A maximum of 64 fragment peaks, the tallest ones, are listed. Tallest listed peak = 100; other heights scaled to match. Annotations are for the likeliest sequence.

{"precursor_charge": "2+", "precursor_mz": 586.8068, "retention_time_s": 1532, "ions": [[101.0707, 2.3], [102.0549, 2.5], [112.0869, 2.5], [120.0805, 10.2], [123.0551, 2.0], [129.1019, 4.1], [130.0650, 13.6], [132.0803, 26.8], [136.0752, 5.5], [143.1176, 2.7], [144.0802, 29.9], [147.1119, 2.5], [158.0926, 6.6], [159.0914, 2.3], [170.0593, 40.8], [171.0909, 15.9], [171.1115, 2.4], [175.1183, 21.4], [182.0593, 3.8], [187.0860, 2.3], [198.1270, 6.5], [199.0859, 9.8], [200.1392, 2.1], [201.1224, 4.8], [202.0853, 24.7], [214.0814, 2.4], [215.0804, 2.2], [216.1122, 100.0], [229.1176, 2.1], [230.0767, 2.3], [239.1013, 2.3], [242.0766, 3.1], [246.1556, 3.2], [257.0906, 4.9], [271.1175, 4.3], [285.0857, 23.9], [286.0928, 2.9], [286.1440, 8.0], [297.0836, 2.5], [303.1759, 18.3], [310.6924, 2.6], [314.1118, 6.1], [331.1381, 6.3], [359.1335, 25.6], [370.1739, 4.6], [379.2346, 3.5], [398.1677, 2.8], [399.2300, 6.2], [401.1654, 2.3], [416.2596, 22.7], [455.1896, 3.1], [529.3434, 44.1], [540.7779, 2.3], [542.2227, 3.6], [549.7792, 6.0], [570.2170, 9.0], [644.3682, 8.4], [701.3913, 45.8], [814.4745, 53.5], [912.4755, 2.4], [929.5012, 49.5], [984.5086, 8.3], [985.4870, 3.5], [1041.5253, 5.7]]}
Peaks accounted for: 216.1122 -> a1, 814.4745 -> y8, 929.5012 -> y9, 701.3913 -> y7, 529.3434 -> y5, 359.1335 -> b2, 416.2596 -> y4, 175.1183 -> y1, 303.1759 -> y3, 644.3682 -> y6, 158.0926 -> y1-NH3, 331.1381 -> a2, 399.2300 -> y4-NH3, 201.1224 -> int(DL-CO), 246.1556 -> y2, 143.1176 -> int(LG-CO), 112.0869 -> immonium R-NH3, 912.4755 -> y9-NH3, 171.1115 -> int(LG), 401.1654 -> int(DLGD), 159.0914 -> immonium W, 229.1176 -> int(DL)
First choice: [Carbamidomethyl]-WDLGDILGAR - high, 90%
Mods: carbamidomethylation on the N-terminus | Formula: C52H81N15O16 | Calculated monoisotopic mass: 1171.5986 Da | Explained intensity: 57%

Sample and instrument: Digestion was done with trypsin. Precursors were fragmented using HCD; instrument: Q Exactive HF.